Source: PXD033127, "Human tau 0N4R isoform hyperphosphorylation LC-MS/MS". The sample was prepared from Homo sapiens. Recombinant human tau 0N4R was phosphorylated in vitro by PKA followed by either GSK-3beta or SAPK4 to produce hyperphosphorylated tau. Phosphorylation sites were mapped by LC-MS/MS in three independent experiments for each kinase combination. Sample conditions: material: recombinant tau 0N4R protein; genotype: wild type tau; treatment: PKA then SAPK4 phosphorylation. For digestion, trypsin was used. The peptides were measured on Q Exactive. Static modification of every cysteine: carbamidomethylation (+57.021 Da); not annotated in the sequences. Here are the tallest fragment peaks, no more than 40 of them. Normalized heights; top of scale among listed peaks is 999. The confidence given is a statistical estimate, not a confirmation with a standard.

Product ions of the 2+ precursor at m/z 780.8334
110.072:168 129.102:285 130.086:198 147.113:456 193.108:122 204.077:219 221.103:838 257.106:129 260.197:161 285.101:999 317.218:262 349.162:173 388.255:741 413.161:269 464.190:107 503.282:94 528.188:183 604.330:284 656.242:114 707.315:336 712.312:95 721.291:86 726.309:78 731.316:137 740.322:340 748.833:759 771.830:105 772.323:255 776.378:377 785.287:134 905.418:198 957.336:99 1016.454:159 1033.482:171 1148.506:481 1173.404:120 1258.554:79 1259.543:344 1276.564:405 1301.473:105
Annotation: 147.113 -> y_1+ +K | 260.197 -> y_2+ +L | 317.218 -> y_3+ +G | 388.255 -> y_4+ +A | 503.282 -> y_5+ +D | 604.330 -> y_6+ +T | 776.378 -> y_8+ +GD | 905.418 -> y_9+ +E | 1033.482 -> y_10+ +Q | 1148.506 -> y_11+ +D | 1276.564 -> y_12+ +Q | 707.315 -> y_13++ +H | 285.101 -> b_2+ +M(ox)H | 413.161 -> b_3+ +Q | 528.188 -> b_4+ +D | 656.242 -> b_5+ +Q | 785.287 -> b_6+ +E | 957.336 -> b_8+ +GD | 1173.404 -> b_10+ +TD | 1301.473 -> b_12+ +AG | 129.102 -> y_1-H2O+ | 130.086 -> y_1-NH3+ | 1016.454 -> y_10-NH3+ | 1258.554 -> y_12-H2O+ | 1259.543 -> y_12-NH3+ | 221.103 -> b_2-CH4SO+ | 349.162 -> b_3-CH4SO+ | 464.190 -> b_4-CH4SO+ | 721.291 -> b_6-CH4SO+ | 257.106 -> a_2+ | 748.833 -> p-CH4SO++ | 771.830 -> p-H2O++ | 772.323 -> p-NH3++ | 110.072 -> imm. H
First choice: M(ox)HQDQEGDTDAGLK
Estimated probability: 99%
Modifications: oxidation on M1
Chemical formula: C61H97N19O27S
Precursor error: +0.0 ppm
Species: Homo sapiens
Termini: one end was not made by the enzyme
Stretches of unproven order: G7-D8